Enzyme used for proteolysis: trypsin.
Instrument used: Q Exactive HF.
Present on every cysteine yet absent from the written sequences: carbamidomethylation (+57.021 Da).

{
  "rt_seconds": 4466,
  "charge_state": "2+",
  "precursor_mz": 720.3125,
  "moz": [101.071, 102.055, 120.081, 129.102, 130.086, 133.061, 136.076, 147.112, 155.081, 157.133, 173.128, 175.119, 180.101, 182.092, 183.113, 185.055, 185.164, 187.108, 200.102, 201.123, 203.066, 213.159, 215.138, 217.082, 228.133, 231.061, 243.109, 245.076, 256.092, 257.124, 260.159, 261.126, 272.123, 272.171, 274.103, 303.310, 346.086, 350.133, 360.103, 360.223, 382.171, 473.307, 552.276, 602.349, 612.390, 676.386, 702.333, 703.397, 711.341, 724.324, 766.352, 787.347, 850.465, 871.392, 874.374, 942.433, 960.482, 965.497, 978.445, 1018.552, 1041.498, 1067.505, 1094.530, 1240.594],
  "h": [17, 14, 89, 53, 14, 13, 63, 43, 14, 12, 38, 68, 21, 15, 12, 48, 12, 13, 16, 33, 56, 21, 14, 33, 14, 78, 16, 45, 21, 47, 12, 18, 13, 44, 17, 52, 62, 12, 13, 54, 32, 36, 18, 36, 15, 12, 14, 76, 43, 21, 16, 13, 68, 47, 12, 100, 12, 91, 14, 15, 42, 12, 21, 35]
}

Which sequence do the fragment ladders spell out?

Neutral precursor mass: 1438.610 Da, from m/z 720.3125 at charge 2+.

The y ions, taken from the C-terminus, build up from water plus a proton (19.018):
y1 147.112: +128.094 = K
y(n) 360.223: +213.111 = perhaps G + R, or N + V (order unknown)
y(n) 473.307: +113.084 = L/I
y(n) 602.349: +129.042 = E
y(n) 703.397: +101.048 = T
y(n) 850.465: +147.068 = F
y(n) 965.497: +115.032 = D
y(n) 1094.530: +129.033 = E
From the final y ion to the full peptide (MH+): 345.09 = unidentified residues

The b ions, taken from the N-terminus, build up from a proton (1.007):
b2 231.061: +230.054 = tentatively D + D
b3 346.086: +115.025 = D

Putting the steps together: [230.054 Da]DEDFTEL[213.111 Da]K. This is not a full sequence. L stands for leucine or isoleucine, which have the same mass.

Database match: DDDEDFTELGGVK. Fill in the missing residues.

DD weighs 230.054, for the gap of 230.054.
GGV weighs 213.111, for the gap of 213.111.
The peptide's calculated mass is 1438.610 Da.

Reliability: 0.99
Peak assignments:
Imm-E 102.055
Imm-F 120.081
y1-18 129.102
y1-17 130.086
y1 147.112
a2 203.066
int. LGG 228.133
b2 231.061
b3 346.086
int. DDE 360.103
y4 360.223
y5 473.307
y6 602.349
y7 703.397
y8 850.465
y9 965.497
y10 1094.530